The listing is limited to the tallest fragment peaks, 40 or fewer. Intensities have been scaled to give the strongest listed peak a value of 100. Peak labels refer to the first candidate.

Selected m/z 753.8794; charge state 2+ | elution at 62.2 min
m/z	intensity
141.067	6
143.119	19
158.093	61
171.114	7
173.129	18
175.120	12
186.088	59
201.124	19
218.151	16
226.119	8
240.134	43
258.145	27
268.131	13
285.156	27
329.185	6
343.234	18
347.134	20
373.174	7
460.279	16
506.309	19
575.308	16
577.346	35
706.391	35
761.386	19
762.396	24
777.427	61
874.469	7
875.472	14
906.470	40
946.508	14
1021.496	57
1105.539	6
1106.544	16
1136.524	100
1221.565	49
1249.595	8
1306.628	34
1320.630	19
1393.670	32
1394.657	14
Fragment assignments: 143.119 is int GL-CO, 158.093 is y1-NH3, 171.114 is int GL, 173.129 is a2, 175.120 is y1, 201.124 is b2, 240.134 is b3-H2O, 258.145 is b3, 373.174 is int SGLD, 506.309 is y4, 577.346 is y5, 706.391 is y6, 777.427 is y7, 906.470 is y8, 1021.496 is y9, 1136.524 is y10, 1306.628 is y12, 1393.670 is y13
First choice: ISGLDDEAEAFLAR, probability 99%
Mods: none
Formula: C65H103N17O24
Theoretical neutral mass: 1505.7362 Da
Matched intensity: 61%
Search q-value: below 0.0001
Protein's organism: Brucella abortus
Precursor neutral mass: 1505.744 Da
Probable second peptide in the scan: NAVDC(+57.02)ALWDLEAK [z=2] - 186.088 is b2, 218.151 is y2, 285.156 is b3, 460.279 is y4, 575.308 is y5, 761.386 is y6, 874.469 is y7, 1105.539 is y9

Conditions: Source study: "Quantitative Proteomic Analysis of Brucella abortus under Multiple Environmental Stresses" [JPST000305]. The sample material stems from Brucella abortus. Sample conditions: strain: 104-M; material: cells. Digestion was done with trypsin. Instrument | Q Exactive.